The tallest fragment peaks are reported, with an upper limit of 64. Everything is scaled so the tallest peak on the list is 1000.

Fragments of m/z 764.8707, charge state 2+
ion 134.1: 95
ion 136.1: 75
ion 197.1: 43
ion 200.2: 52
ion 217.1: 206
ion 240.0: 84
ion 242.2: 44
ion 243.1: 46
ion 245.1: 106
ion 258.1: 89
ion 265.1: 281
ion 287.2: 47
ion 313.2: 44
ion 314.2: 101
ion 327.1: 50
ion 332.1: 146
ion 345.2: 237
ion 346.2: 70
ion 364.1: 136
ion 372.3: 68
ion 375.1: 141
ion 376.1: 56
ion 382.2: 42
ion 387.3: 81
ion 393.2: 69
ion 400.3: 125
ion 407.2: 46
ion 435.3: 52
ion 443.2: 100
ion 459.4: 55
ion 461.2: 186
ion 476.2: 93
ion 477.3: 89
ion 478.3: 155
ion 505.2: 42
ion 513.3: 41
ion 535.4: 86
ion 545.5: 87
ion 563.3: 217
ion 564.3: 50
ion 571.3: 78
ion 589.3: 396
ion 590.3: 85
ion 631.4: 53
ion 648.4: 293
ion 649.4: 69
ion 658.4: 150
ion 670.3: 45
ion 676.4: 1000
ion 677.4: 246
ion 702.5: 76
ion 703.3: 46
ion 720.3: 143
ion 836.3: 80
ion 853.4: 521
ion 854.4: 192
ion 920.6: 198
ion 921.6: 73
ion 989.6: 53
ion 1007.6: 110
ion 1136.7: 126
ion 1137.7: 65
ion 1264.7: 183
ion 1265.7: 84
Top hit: KASIYIPFSEQMD
Posterior probability: 99%
Chemical formula: C69H105N15O22S
Monoisotopic mass: 1527.7279 Da
Precursor mass error: -0.7 ppm
Matched intensity: 60%
Bonds covered: 11 of 12
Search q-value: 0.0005
Source protein: SLH domain-containing protein (Ccel_3398, B8I1Q1)
Position in protein: 671-683
Peptide ends: one end was not made by the enzyme
Order not shown by the fragments: K1-A2
What each peak is: 134.1 y1+ +D; 265.1 y2+ +M; 393.2 y3+ +Q; 853.4 y7+; 200.2 b2+ +KA; 287.2 b3+ +S; 400.3 b4+ +I; 563.3 b5+ +Y; 676.4 b6+ +I; 387.3 b7++ +P; 920.6 b8+ +F; 1007.6 b9+ +S; 1136.7 b10+ +E; 1264.7 b11+ +Q; 375.1 y3-H2O+; 505.2 y4-NH3+; 836.3 y7-NH3+; 382.2 b4-H2O+; 545.5 b5-H2O+; 658.4 b6-H2O+; 989.6 b9-H2O+; 372.3 a4+; 535.4 a5+; 648.4 a6+; 136.1 imm Y; 564.3 b5+ isotope; 677.4 b6+ isotope; 854.4 y7+ isotope; 921.6 b8+ isotope; 1137.7 b10+ isotope; 1265.7 b11+ isotope

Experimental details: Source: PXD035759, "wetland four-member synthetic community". Conditions of this sample: organism: Ruminiclostridium cellulolyticum + Desulfovibrio vulgaris + Methanospirillum hungatei + Methanosaeta concilii; strain: H10 + Hildenborough + JF-1 + GP6; material: cells (quad-culture cell pellet); medium: modified VM medium with 10 g/L cellulose. Enzyme used for proteolysis: trypsin. The peptide ions were fragmented by HCD; the mass spectrometer was LTQ Orbitrap Elite. Low-resolution MS/MS; allow 0.5 m/z on fragment masses.